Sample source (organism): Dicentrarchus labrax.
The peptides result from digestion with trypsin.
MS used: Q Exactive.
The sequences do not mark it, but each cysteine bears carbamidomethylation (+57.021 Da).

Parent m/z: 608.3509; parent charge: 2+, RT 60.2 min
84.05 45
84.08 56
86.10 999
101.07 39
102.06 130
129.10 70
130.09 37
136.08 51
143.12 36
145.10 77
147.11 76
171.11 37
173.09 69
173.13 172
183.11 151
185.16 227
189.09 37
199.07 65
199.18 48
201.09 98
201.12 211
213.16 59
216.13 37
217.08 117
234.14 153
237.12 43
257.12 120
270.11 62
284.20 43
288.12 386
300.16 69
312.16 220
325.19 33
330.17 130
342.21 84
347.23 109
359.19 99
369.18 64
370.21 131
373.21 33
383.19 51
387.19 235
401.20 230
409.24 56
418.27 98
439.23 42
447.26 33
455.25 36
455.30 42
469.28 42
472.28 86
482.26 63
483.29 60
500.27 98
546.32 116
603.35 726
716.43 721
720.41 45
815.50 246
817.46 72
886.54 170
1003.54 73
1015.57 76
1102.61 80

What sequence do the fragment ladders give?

With m/z 608.3509 and charge 2+, the precursor has a neutral mass of 1214.687 Da.

The y ladder begins at 19.018 (water plus a proton) and is read from the C-terminus:
y1 147.11: +128.09 = K
y2 234.14: +87.03 = S
y3 347.23: +113.09 = L/I
y4 418.27: +71.04 = A
y? 546.32: +128.05 = a gap that fits Q, or A + G (order open)
y? 603.35: +57.03 = G
y? 716.43: +113.08 = L/I
y? 815.50: +99.07 = V
y? 886.54: +71.04 = A
y? 1015.57: +129.03 = E
y? 1102.61: +87.04 = S
Between the last y ion and the whole peptide (MH+): 113.08 = L/I

From the N-terminus, the b series, with one proton (1.007) as its origin:
b2 201.12: +200.11 = a gap that fits L/I + S, or T + V (order open)
b3 330.17: +129.05 = E
b4 401.20: +71.03 = A
b5 500.27: +99.07 = V

Partial sequence: LSEAVLG<128.05>ALSK. Each L may be isoleucine.

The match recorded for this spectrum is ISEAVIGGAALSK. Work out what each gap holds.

GA accounts for the 128.05 gap (calc. 128.059).
The whole peptide comes to 1214.687 Da, against 1214.687 measured.

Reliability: confident
Assignments:
86.10,L/I immonium
603.35,y7
716.43,y8
288.12,int. SEA
815.50,y9
387.19,int. SEAV
401.20,b4
185.16,int. VI-CO
312.16,b3-H2O
201.12,b2
173.13,a2
886.54,y10
234.14,y2
183.11,b2-H2O
330.17,b3
102.06,E immonium
257.12,int. GGAA
217.08,int. SE
546.32,y6
347.23,y3
201.09,int. EA
500.27,b5
418.27,y4
472.28,y5-NH3
1102.61,y12
1015.57,y11
147.11,y1
129.10,y1-H2O
173.09,int. EA-CO
300.16,int. EAV
199.07,int. SE-H2O
482.26,b5-H2O
270.11,int. SEA-H2O
213.16,int. VI
84.08,K-NH3 immonium
383.19,b4-H2O
84.05,E-H2O immonium
284.20,int. AVI
130.09,y1-NH3
171.11,int. AV
189.09,int. SE-CO
216.13,y2-H2O
143.12,int. AV-CO
373.21,a4